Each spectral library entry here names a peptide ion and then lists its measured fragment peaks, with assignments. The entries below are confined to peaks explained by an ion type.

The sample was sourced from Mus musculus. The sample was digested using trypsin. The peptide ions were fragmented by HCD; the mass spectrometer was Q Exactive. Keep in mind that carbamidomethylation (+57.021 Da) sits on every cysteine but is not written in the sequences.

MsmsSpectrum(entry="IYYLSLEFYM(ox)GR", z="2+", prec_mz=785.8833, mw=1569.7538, ions=[
    (120.080, 12.2, "imm F"),
    (136.075, 100.0, "imm Y"),
    (175.118, 6.2, "y1"),
    (249.159, 98.7, "a2"),
    (277.154, 86.3, "b2"),
    (299.137, 9.5, "int YY-CO"),
    (327.132, 7.8, "int YY"),
    (346.175, 7.7, "int YLS-H2O"),
    (364.186, 9.8, "int YLS"),
    (401.165, 6.0, "y6-NH3++"),
    (440.216, 15.3, "b3"),
    (625.306, 12.2, "y5-CH4SO"),
    (689.304, 11.2, "y5"),
    (754.350, 15.3, "y6-CH4SO"),
    (818.348, 16.3, "y6"),
    (867.434, 13.9, "y7-CH4SO"),
    (931.431, 7.0, "y7"),
    (954.464, 38.4, "y8-CH4SO"),
    (1018.463, 18.3, "y8"),
    (1067.549, 18.3, "y9-CH4SO"),
    (1131.547, 7.8, "y9"),
    (1230.611, 22.0, "y10-CH4SO")
])
Probability correct: 0.99

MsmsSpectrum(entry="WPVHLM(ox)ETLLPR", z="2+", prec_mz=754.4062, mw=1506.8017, ions=[
    (110.071, 80.4, "imm H"),
    (159.091, 62.3, "imm W"),
    (175.118, 81.8, "y1"),
    (256.143, 21.8, "a2"),
    (272.170, 50.4, "y2"),
    (284.139, 26.1, "b2"),
    (365.196, 31.9, "b3-H2O"),
    (383.206, 30.3, "b3"),
    (520.264, 24.6, "b4"),
    (563.307, 61.6, "y9++"),
    (661.368, 70.2, "y11++"),
    (722.406, 100.0, "precursor-CH4SO++"),
    (745.895, 49.2, "precursor-NH3++"),
    (811.467, 90.3, "y7-CH4SO"),
    (875.461, 35.6, "y7"),
    (924.548, 77.0, "y8-CH4SO"),
    (988.544, 39.1, "y8"),
    (1061.610, 79.6, "y9-CH4SO"),
    (1125.603, 22.4, "y9"),
    (1160.668, 44.0, "y10-CH4SO")
])
Probability correct: 0.99